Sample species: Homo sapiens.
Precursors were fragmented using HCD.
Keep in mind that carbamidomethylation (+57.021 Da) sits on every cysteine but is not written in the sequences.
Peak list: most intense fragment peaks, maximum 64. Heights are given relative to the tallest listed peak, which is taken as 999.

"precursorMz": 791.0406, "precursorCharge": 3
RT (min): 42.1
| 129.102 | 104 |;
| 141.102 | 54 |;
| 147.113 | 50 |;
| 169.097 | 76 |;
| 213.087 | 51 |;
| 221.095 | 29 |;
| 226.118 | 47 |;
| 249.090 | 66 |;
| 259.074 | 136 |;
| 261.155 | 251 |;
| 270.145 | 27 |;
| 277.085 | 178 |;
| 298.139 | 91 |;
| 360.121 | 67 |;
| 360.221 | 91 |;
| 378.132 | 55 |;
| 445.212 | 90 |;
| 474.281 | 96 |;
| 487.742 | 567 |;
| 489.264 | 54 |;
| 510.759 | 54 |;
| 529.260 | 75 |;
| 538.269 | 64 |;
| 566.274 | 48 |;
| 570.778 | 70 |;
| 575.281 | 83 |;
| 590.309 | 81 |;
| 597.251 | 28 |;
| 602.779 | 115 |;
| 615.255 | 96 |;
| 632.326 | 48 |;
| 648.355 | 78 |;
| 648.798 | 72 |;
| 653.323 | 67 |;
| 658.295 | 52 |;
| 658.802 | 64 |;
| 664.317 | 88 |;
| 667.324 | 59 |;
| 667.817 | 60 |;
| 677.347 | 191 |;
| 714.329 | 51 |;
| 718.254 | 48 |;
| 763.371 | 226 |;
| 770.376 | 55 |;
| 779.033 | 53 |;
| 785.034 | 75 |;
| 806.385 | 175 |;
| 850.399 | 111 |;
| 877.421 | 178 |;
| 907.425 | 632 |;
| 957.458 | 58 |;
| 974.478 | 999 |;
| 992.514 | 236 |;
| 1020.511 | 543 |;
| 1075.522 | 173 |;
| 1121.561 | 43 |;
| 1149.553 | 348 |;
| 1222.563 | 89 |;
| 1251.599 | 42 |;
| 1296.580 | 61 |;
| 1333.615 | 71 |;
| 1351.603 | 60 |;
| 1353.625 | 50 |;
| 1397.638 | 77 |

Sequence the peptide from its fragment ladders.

Given a precursor m/z of 791.0406 and a charge of 3+, the neutral mass equals 2370.100 Da.

y series, reading in from the C-terminus, initial value water plus a proton (19.018):
y1 147.113: +128.095 = K
y2 261.155: +114.042 = N
y3 360.221: +99.066 = V
y4 489.264: +129.043 = E
y5 590.309: +101.045 = T
y6 677.347: +87.038 = S
y7 806.385: +129.038 = E
y8 877.421: +71.036 = A
y9 974.478: +97.057 = P
y10 1075.522: +101.044 = T
y11 1222.563: +147.041 = M(+15.99)
y12 1351.603: +129.040 = E
Taking the last y ion from MH+ leaves 1019.50 = an unread stretch

Stepping through the b ions from the N-terminus, beginning from a proton (1.007):
b? 474.281: +473.274 = an unread stretch
b? 763.371: +289.090 = a mass that would fit C(+57.02) + E
b? 850.399: +87.028 = S
b? 907.425: +57.026 = G
b? 1020.511: +113.086 = L/I
b? 1149.553: +129.042 = E
b? 1296.580: +147.027 = M(+15.99)
b? 1397.638: +101.058 = T

Together the steps give (473.274 Da)(289.090 Da)SGLEM[+15.9949]TPAESTEVNK, with each open stretch written as its mass. L stands for leucine or isoleucine, which have the same mass.

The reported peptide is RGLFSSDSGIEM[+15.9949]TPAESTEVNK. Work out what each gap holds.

473.274: RGLF, 473.275 by calculation
289.090: SSD, 289.091 by calculation
Total: 2370.101 Da calculated, 2370.100 Da from the precursor.

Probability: 99%
Matched peaks: 129.102 is y1-18 | 141.102 is internal-PA-28 | 147.113 is y1 | 169.097 is internal-PA | 221.095 is internal-M[+15.9949]T-28 | 249.090 is internal-M[+15.9949]T | 259.074 is internal-EM[+15.9949]-18 | 261.155 is y2 | 270.145 is internal-TPA | 277.085 is internal-EM[+15.9949] | 298.139 is internal-PAE | 360.121 is internal-EM[+15.9949]T-18 | 360.221 is y3 | 378.132 is internal-EM[+15.9949]T | 445.212 is b9-18(2+) | 474.281 is b4 | 487.742 is y9(2+) | 489.264 is y4 | 510.759 is b10(2+) | 529.260 is y10-18(2+) | 538.269 is y10(2+) | 566.274 is b11-18(2+) | 575.281 is b11(2+) | 590.309 is y5 | 602.779 is y11-18(2+) | 648.798 is b12(2+) | 677.347 is y6 | 763.371 is b7 | 785.034 is p-18(3+) | 806.385 is y7 | 850.399 is b8 | 877.421 is y8 | 907.425 is b9 | 957.458 is y9-17 | 974.478 is y9 | 992.514 is a10 | 1020.511 is b10 | 1075.522 is y10 | 1121.561 is a11 | 1149.553 is b11 | 1222.563 is y11 | 1296.580 is b12 | 1351.603 is y12 | 1397.638 is b13